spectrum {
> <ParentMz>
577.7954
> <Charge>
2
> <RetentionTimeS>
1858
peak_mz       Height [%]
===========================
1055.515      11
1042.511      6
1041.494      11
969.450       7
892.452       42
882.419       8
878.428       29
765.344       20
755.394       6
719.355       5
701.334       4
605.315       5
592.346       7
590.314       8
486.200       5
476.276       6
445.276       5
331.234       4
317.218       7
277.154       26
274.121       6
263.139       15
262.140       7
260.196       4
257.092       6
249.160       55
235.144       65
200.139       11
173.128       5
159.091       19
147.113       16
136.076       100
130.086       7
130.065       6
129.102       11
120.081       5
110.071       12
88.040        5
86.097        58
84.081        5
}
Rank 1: VYGNEFNALK (0.99)
Elemental formula: C53H79N13O16 | Mass error: -0.5 ppm | Explained intensity: 56% | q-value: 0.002 | Organism: Psylliodes chrysocephalus | Stretches of unproven order: G3-E5
Annotation:
136.076: imm(Y)
235.144: a2
86.097: imm(L/I)
892.452: y8
147.113: y1
263.139: b2
1055.515: y9
129.102: y1-H2O
130.086: y1-NH3
592.346: y5
120.081: imm(F)
445.276: y4
84.081: imm(K-NH3)
331.234: y3
260.196: y2

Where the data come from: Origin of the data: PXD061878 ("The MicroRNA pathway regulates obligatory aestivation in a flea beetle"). Sample species: Psylliodes chrysocephalus. Conditions of this sample: material: whole body, adult females (pool of 4). Peptides were generated by digestion with trypsin. The fragmentation method was HCD, and the measurements were made on Q Exactive.